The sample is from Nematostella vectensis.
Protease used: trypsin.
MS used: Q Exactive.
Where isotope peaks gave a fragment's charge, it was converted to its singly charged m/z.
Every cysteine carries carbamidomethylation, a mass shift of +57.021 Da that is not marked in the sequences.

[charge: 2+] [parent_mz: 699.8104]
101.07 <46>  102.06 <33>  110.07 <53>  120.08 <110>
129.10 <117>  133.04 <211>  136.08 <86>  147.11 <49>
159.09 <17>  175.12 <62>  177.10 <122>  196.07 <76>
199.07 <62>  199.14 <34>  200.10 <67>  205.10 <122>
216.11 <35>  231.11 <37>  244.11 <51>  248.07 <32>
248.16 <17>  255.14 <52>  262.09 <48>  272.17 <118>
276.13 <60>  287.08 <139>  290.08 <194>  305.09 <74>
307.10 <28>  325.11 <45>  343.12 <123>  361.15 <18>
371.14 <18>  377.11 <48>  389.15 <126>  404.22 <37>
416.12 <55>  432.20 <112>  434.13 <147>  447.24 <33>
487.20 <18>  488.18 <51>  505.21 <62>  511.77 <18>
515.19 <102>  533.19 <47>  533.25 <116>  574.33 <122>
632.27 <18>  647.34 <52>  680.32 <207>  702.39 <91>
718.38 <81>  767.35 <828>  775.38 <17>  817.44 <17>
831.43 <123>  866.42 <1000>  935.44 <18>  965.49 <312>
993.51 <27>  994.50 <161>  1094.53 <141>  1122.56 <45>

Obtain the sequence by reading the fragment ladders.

The precursor at m/z 699.8104 with charge 2+ has a neutral mass of 1397.606 Da.

The y series is read from the C-terminus and starts from water plus a proton (19.018):
y1 175.12: +156.10 = R
y2 272.17: +97.05 = P
y3 432.20: +160.03 = C(+57.02)
y4 533.25: +101.05 = T
y5 680.32: +147.07 = F
y6 767.35: +87.03 = S
y7 866.42: +99.07 = V
y8 965.49: +99.07 = V
y9 1094.53: +129.04 = E
Gap from the last y ion to MH+: 304.08 = a gap, not read here

The b series goes from the N-terminus, and its starting value is a proton (1.007):
b? 305.09: +304.08 = a gap, not read here
b? 434.13: +129.04 = E
b? 632.27: +198.14 = maybe V + V

These steps get as far as <gap 304.08>EVVSFTCPR, leaving the gaps open.

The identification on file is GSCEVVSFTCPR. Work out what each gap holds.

- GSC[Carbamidomethyl]: calculated 304.084, observed 304.08
Whole peptide: calculated 1397.607 Da, measured 1397.606.

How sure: secure, 99%
Ions assigned:
imm. E	102.06
imm. F	120.08
imm. C(cam)	133.04
y1	175.12
internal-VV	199.14
internal-SC	248.07
y2-NH3	255.14
internal-TC	262.09
y2	272.17
b3-H2O	287.08
internal-CE	290.08
b3	305.09
internal-CEV-H2O	371.14
internal-SCE	377.11
internal-CEV	389.15
b4-H2O	416.12
y3	432.20
b4	434.13
b5-H2O	515.19
y4	533.25
b6	632.27
y5	680.32
y6	767.35
y7	866.42
y8	965.49
y9	1094.53